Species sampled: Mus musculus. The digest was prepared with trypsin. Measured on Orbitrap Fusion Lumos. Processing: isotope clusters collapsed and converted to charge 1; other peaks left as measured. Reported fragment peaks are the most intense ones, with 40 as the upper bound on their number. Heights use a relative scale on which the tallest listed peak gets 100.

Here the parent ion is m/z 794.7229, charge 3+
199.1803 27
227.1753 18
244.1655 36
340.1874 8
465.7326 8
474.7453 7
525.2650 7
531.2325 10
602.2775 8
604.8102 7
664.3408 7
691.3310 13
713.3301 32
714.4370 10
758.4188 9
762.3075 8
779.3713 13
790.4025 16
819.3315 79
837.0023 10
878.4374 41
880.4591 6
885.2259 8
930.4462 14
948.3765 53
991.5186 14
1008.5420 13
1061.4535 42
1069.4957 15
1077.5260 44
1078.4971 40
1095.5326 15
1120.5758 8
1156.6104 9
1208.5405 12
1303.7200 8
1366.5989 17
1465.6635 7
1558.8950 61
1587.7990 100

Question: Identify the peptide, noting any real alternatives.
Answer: IIPEISTYVGTFLEGC(cam)QDDPK
Match probability: 0.99

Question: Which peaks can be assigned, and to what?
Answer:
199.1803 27 a2
227.1753 18 b2
244.1655 36 y2
340.1874 8 internal IPE
465.7326 8 none
474.7453 7 none
525.2650 7 none
531.2325 10 y9++
602.2775 8 y5
604.8102 7 none
664.3408 7 none
691.3310 13 internal PEISTY
713.3301 32 none
714.4370 10 none
758.4188 9 none
762.3075 8 y6
779.3713 13 none
790.4025 16 none
819.3315 79 y7
837.0023 10 none
878.4374 41 none
880.4591 6 none
885.2259 8 none
930.4462 14 none
948.3765 53 y8
991.5186 14 none
1008.5420 13 none
1061.4535 42 y9
1069.4957 15 y19-H2O++
1077.5260 44 none
1078.4971 40 y19++
1095.5326 15 none
1120.5758 8 none
1156.6104 9 none
1208.5405 12 none
1303.7200 8 none
1366.5989 17 y12
1465.6635 7 y13
1558.8950 61 none
1587.7990 100 none

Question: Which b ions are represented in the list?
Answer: b2.

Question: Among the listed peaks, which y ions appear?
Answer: y2, y5, y6, y7, y8, y9, y12, y13 and y19.

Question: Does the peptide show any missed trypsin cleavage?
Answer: Count: 0.

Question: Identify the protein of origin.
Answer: Myb-binding protein 1A (Mybbp1a, Q7TPV4), residues 346 to 366.